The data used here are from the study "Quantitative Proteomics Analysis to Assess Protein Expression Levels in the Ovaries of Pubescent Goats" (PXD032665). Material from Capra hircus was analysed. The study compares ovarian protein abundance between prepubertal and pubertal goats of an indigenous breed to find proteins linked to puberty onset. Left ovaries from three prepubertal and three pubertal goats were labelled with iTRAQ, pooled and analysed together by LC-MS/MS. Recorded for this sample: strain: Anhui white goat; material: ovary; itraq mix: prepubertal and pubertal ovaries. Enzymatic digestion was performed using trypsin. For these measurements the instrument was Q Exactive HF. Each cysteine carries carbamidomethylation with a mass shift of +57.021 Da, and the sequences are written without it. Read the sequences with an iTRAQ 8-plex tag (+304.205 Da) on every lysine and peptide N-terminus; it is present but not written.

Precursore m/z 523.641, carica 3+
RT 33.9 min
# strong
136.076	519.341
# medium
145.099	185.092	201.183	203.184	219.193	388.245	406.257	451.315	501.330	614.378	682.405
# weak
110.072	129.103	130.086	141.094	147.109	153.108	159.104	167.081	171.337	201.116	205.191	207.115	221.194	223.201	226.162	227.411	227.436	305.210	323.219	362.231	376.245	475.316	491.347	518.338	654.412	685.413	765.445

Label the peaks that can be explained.
451.32 (y1 +K) | 226.16 (y1 2+) | 614.38 (y2 +Y) | 685.41 (y3 +A) | 406.26 (b1 +T) | 519.34 (b2 +I) | 682.41 (b3 +Y) | 501.33 (b2-H2O) | 765.45 (b4-H2O) | 491.35 (a2) | 654.41 (a3) | 136.08 (imm. Y) | 305.21 (tag ion)

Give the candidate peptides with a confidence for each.
TIYTTAYK [0.98]

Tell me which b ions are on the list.
b1, b2 and b3.